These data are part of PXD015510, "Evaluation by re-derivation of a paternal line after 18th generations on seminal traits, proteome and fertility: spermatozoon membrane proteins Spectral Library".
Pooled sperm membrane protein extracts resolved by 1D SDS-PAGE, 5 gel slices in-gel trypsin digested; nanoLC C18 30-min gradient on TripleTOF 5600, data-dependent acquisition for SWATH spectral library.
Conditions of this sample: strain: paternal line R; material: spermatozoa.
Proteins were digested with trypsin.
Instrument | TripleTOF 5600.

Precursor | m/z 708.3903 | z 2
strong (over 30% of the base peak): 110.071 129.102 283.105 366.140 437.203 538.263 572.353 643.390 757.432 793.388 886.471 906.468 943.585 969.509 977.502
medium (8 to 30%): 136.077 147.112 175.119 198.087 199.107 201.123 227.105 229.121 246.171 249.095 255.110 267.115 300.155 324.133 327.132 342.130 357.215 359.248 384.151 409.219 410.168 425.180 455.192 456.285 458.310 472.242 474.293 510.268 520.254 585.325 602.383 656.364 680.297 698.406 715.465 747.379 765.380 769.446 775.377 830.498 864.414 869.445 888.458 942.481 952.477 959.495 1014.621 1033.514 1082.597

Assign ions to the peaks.
y1-18	129.102
y8	943.585
b3-18	283.105
y9	1014.621
y4	474.293
b10-18(2+)	520.254
y7	830.498
y5	602.383
y1	147.112
b4-18	384.151
y6	715.465
y4-18	456.285
b9	942.481
b5-18	455.192

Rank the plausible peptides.
EGNTALDIKDLVK - 99%

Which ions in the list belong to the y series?
y1, y4, y5, y6, y7, y8 and y9.